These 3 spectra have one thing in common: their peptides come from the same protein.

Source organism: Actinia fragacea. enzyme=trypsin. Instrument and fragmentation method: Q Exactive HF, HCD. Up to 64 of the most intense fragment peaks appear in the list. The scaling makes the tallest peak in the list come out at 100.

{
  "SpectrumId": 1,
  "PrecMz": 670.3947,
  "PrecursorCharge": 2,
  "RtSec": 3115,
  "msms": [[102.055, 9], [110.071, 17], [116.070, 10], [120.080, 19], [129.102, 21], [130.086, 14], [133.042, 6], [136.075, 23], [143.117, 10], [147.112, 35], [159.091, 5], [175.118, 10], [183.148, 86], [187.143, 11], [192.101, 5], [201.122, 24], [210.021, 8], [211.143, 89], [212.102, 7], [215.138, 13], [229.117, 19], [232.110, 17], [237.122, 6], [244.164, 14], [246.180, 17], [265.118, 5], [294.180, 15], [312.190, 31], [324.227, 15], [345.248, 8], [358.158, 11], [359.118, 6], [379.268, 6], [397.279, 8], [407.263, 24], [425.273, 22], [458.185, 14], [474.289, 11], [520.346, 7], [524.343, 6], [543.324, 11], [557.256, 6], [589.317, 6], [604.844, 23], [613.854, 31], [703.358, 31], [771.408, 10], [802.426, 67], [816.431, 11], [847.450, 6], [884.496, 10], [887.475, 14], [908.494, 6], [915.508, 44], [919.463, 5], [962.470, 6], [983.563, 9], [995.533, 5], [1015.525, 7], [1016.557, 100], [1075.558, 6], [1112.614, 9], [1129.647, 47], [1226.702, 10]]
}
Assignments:
  147.11 y1
  246.18 y2
  345.25 y3
  474.29 y4
  589.32 y5
  703.36 y6
  802.43 y7
  915.51 y8
  1016.56 y9
  1129.65 y10
  1226.70 y11
  613.85 y11^2+
  211.14 b2
  324.23 b3
  425.27 b4
  995.53 b9
  129.10 y1-18
  130.09 y1-17
  1112.61 y10-17
  604.84 y11-18^2+
  407.26 b4-18
  520.35 b5-18
  183.15 a2
  397.28 a4
  187.14 LT-28 internal
  201.12 EV-28 internal
  215.14 LT internal
  229.12 EV internal
  294.18 PLT-18 internal
  312.19 PLT internal
  359.12 NDE internal
  458.19 VNDE internal
  524.34 PLTIV internal
  102.06 imm(E)
Candidate peptides: {"LPLTIVNDEVVK": "99%"}

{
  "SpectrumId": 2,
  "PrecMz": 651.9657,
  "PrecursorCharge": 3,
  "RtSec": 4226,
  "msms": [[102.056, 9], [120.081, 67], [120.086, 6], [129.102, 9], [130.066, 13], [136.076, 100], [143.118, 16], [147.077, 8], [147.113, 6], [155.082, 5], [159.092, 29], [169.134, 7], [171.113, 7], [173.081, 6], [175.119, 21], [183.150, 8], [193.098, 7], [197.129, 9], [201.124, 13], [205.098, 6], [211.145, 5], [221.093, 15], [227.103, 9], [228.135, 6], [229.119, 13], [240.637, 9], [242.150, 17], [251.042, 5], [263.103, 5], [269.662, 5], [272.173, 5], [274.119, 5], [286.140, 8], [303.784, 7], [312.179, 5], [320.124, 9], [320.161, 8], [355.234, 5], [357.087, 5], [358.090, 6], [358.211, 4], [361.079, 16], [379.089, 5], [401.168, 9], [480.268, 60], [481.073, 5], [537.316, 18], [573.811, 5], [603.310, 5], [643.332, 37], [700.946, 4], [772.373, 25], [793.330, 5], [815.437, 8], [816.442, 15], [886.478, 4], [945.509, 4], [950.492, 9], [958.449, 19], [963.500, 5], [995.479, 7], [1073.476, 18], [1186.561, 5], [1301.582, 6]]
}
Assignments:
  175.12 y1
  312.18 y2
  480.27 y4
  240.64 y4^2+
  643.33 y5
  772.37 y6
  958.45 y7
  1073.48 y8
  1186.56 y9
  1301.58 y10
  221.09 b2
  193.10 a2
  143.12 GL-28 internal
  171.11 GL internal
  201.12 LD-28 internal
  205.10 GF internal
  229.12 LD internal
  263.10 FD internal
  286.14 DGL internal
  320.12 GFD internal
  401.17 DGLD internal
  102.06 imm(E)
  120.08 imm(F)
  136.08 imm(Y)
  159.09 imm(W)
Candidate peptides: {"YGFDGLDLDWEYPAHR": "99%"}

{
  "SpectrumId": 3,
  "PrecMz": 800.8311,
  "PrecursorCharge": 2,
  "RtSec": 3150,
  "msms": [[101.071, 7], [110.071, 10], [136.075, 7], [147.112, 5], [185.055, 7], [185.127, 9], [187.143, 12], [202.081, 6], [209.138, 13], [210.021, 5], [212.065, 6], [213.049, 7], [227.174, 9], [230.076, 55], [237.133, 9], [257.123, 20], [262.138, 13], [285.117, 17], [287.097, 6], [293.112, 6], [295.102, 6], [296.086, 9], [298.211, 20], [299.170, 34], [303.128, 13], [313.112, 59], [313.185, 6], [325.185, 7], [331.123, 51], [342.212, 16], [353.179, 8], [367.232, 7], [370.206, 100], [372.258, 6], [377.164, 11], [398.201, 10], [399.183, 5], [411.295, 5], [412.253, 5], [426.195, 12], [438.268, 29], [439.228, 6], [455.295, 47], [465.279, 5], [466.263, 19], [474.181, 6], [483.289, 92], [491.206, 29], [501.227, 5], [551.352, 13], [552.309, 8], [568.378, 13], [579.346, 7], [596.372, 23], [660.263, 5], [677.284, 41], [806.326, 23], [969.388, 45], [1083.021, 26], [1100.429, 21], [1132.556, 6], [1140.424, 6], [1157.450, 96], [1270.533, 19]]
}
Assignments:
  147.11 y1
  262.14 y2
  377.16 y3
  491.21 y4
  677.28 y5
  806.33 y6
  969.39 y7
  1100.43 y8
  1157.45 y9
  1270.53 y10
  230.08 b2
  331.12 b3
  501.23 b5
  474.18 y4-17
  660.26 y5-17
  1140.42 y9-17
  212.07 b2-18
  213.05 b2-17
  313.11 b3-18
  426.20 b4-18
  202.08 a2
  303.13 a3
  293.11 YE internal
  136.08 imm(Y)
Candidate peptides: {"DNTLGMYEWNDDK": "99%"}

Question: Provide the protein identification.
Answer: Acidic mammalian chitinase-like (LOC116288316, A0A6P8HE76, Actinia tenebrosa).

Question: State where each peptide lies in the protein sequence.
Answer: DNTLGMYEWNDDK (62-74), YGFDGLDLDWEYPAHR (132-147), LPLTIVNDEVVK (307-318).

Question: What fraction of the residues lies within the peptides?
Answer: 41 of 428 residues covered (10%).